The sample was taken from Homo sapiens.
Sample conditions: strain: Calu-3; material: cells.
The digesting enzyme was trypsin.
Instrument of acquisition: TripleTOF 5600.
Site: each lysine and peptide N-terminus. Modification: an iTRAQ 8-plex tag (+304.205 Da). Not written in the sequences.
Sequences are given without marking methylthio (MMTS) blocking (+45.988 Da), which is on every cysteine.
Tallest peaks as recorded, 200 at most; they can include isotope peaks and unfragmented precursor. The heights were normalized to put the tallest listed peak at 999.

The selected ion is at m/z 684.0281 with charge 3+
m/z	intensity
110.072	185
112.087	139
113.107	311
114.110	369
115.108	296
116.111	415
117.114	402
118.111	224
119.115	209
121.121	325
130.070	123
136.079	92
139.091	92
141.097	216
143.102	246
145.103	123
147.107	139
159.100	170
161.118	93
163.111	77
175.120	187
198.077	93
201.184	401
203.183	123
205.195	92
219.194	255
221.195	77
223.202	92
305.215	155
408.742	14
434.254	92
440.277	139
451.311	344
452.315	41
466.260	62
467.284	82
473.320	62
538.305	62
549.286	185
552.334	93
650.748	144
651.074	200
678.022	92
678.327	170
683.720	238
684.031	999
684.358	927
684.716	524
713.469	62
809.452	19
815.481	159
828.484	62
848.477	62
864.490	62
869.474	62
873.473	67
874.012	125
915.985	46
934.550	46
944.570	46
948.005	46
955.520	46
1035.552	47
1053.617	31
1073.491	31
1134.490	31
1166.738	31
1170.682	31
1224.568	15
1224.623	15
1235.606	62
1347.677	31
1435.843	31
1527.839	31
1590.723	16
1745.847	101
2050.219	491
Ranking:
1) EDEISLEDLIERER | 90%
Modifications: only the fixed ones
Formula: C79[13C]7H144N23[15N]O33
Calculated monoisotopic mass: 2049.0533 Da
Explained intensity: 40%
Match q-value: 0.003
Protein's organism: Homo sapiens
Neutral mass: 2049.062 Da
Assigned peaks: 112.087 (imm. R-NH3), 113.107 (reporter), 114.110 (reporter), 115.108 (reporter), 116.111 (reporter), 117.114 (reporter), 118.111 (reporter), 119.115 (reporter), 121.121 (reporter), 175.120 (y1), 305.215 (intact tag), 434.254 (b1), 549.286 (b2), 678.022 (parent-H2O+++), 678.327 (b3), 684.031 (parent+++), 815.481 (y6), 1235.606 (b8)